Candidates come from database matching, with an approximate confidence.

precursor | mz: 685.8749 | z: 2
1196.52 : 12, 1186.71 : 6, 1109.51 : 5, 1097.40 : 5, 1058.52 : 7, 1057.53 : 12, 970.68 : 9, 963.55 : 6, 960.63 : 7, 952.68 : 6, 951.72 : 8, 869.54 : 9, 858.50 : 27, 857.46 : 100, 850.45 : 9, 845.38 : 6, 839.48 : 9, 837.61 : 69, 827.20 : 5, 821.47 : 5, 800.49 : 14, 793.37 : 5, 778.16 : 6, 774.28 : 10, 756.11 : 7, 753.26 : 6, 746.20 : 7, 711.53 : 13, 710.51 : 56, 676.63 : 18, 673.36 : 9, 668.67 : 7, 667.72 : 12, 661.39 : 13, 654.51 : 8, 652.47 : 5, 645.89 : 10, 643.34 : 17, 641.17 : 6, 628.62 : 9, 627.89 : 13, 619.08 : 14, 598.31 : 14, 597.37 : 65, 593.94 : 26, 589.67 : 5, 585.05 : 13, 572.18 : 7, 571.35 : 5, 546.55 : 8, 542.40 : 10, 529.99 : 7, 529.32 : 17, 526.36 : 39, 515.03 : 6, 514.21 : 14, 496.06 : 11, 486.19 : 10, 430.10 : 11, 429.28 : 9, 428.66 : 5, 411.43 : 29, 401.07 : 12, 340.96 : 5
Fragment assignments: 411.43 = y3, 526.36 = y4, 597.37 = y5, 710.51 = y6, 857.46 = y7, 429.28 = y7^2, 970.68 = y8, 1057.53 = y9, 529.32 = y9^2, 1186.71 = y10, 593.94 = y10^2, 401.07 = b4, 514.21 = b5, 661.39 = b6, 774.28 = b7, 845.38 = b8, 960.63 = b9, 1097.40 = b10, 1196.52 = b11, 839.48 = y7-18, 643.34 = b6-18, 486.19 = a5 or y8^2, 515.03 = b5 iso1, 598.31 = y5 iso1, 711.53 = y6 iso1, 858.50 = y7 iso1, 1058.52 = y9 iso1
Possible identities:
  ALESLFIADHVR (0.99)
Modified residues: none; Precursor mass error: -0.1 ppm; Observed mass: 1369.735 Da; Order not shown by the fragments: A1-L2

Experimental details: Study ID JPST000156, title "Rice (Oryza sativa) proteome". Derived from Oryza sativa. Digestion: trypsin. Analysis was carried out on LTQ Orbitrap. The fragment scans are low resolution (about ±0.5 m/z).